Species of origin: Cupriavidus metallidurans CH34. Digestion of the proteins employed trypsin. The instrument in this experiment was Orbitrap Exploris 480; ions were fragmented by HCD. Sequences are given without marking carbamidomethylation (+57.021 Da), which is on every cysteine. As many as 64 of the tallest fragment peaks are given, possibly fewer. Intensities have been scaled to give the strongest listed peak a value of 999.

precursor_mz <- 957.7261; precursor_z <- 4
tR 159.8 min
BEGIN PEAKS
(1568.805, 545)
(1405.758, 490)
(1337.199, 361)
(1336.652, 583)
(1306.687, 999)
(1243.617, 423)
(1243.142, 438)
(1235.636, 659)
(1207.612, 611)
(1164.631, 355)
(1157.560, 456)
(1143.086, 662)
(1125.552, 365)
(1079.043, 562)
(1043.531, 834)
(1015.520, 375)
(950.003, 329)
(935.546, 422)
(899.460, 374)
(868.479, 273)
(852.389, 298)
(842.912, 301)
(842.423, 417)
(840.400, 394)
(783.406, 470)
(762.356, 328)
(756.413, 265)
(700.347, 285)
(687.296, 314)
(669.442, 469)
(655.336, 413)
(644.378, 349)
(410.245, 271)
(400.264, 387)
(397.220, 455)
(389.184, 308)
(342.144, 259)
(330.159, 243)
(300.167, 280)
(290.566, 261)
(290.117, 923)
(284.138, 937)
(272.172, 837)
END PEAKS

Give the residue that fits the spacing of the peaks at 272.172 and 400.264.
Here the gap is 128.092, a match for lysine (K) with its residue mass of 128.095.

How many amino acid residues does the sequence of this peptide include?
It contains 36 residues.

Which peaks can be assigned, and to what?
272.172 → y2 +PR
400.264 → y3 +K
669.442 → y6 +GIV
935.546 → y8 +EH
1164.631 → y10 +ND
1235.636 → y11 +A
1306.687 → y12 +A
1405.758 → y13 +V
1568.805 → y14 +Y
842.423 → y15 2+ +D
1043.531 → y19 2+
1079.043 → y20 2+ +A
1143.086 → y22 2+ +GA
1207.612 → y23 2+ +E
1243.142 → y24 2+ +A
290.117 → b3 +SMA
389.184 → b4 +V
1157.560 → b11
840.400 → b9-H2O
284.138 → PW internal
397.220 → LPW internal

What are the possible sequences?
#1 SMAVDSGLPWIWAEGAASTTLDYVAANDEHGIVKPR (prob. 99%)

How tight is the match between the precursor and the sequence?
Expected m/z 957.7229; deviation +3.3 ppm.

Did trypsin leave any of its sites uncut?
No site was missed.

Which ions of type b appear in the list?
b3, b4 and b11.